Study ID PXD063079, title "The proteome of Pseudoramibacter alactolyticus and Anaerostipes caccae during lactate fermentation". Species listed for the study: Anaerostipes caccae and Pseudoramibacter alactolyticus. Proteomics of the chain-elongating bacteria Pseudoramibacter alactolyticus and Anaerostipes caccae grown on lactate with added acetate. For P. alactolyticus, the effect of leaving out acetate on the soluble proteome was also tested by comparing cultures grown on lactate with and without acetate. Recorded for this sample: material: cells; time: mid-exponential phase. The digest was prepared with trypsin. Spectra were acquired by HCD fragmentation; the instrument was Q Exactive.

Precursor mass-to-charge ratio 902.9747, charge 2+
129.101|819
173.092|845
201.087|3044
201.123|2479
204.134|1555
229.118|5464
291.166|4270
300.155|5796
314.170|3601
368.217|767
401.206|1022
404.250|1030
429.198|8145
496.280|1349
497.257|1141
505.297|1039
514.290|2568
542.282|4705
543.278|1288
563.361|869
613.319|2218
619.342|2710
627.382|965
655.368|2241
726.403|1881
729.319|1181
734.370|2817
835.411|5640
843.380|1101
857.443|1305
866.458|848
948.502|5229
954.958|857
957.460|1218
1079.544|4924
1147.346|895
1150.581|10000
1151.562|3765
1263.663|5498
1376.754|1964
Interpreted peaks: 204.134 = y2 +GK, 291.166 = y3 +S, 404.250 = y4 +I, 505.297 = y5 +T, 619.342 = y6 +N, 734.370 = y7 +D, 835.411 = y8 +T, 948.502 = y9 +I, 1079.544 = y10 +M, 1150.581 = y11 +A, 1263.663 = y12 +I, 1376.754 = y13 +L, 229.118 = b2 +DL, 300.155 = b3 +A, 429.198 = b4 +E, 542.282 = b5 +L, 655.368 = b6 +I, 726.403 = b7 +A, 857.443 = b8 +M, 129.101 = y1-H2O, 201.123 = a2, 401.206 = a4, 514.290 = a5, 173.092 = int AE-CO, 201.087 = int AE, 314.170 = int LAE
Possible sequences:
  DLAELIAMITDNTISGK (confident)
Molecular formula: C77H133N19O28S
Share of listed intensity explained: 83%
Bonds covered: 14 of 16
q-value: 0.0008
From protein: Aspartyl/glutamyl-tRNA(Asn/Gln) amidotransferase subunit B (gatB, E6MEU3)
Residues: 369-385
Taxon: Pseudoramibacter alactolyticus
Observed mass: 1803.935 Da